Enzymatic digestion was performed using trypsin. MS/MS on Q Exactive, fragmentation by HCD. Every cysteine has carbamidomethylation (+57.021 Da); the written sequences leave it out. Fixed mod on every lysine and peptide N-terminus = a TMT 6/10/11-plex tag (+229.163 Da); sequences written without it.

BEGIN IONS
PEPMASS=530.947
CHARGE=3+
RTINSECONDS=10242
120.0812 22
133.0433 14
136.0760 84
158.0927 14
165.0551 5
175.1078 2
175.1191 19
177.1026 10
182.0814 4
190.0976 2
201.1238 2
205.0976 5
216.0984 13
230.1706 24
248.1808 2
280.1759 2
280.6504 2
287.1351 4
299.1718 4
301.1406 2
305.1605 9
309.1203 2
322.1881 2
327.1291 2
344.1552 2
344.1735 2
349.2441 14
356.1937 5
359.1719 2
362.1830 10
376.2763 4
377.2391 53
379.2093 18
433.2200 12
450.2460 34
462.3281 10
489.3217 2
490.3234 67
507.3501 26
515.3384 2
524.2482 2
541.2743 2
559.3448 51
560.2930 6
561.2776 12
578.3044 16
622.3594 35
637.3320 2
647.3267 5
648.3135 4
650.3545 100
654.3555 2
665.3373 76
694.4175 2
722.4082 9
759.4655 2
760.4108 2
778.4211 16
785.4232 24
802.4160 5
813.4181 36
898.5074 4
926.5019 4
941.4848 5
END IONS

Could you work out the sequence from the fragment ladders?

Neutral mass 1589.819 Da (precursor m/z 530.947, 3+).

In the y series, reading runs from the C-terminus and begins at water plus a proton (19.018):
y1 175.1191: +156.1013 = R
y2 322.1881: +147.0690 = F
y3 379.2093: +57.0212 = G
y4 450.2460: +71.0367 = A
y5 578.3044: +128.0584 = Q
y6 665.3373: +87.0329 = S
y7 778.4211: +113.0838 = L/I
y8 941.4848: +163.0637 = Y
Taking the last y ion from MH+ leaves 649.34 = a stretch of undetermined residues

b ions: N-terminus first, starting mass one proton (1.007):
b1 377.2391: +376.2318 = F with the terminal +229.16
b2 490.3234: +113.0843 = L/I
b3 650.3545: +160.0311 = C(+57.02)
b4 813.4181: +163.0636 = Y
b5 926.5019: +113.0838 = L/I

Spectrum assigned to FLCYLSQAGFR (calc. 1589.823 Da). The ladders do not distinguish L from I.

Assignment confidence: 99%
Fragment matches:
120.0812	immonium F
133.0433	immonium C(cam)
136.0760	immonium Y
158.0927	y1-NH3
175.1191	y1
177.1026	internal-GF-CO
201.1238	internal-LS
205.0976	internal-GF
216.0984	internal-SQ
230.1706	cleaved tag
287.1351	internal-SQA
305.1605	y2-NH3
322.1881	y2
344.1552	internal-SQAG
349.2441	a1
362.1830	y3-NH3
377.2391	b1
379.2093	y3
433.2200	y4-NH3
450.2460	y4
462.3281	a2
490.3234	b2
561.2776	y5-NH3
578.3044	y5
622.3594	a3
647.3267	y6-H2O
648.3135	y6-NH3
650.3545	b3
665.3373	y6
760.4108	y7-H2O
778.4211	y7
785.4232	a4
813.4181	b4
898.5074	a5
926.5019	b5
941.4848	y8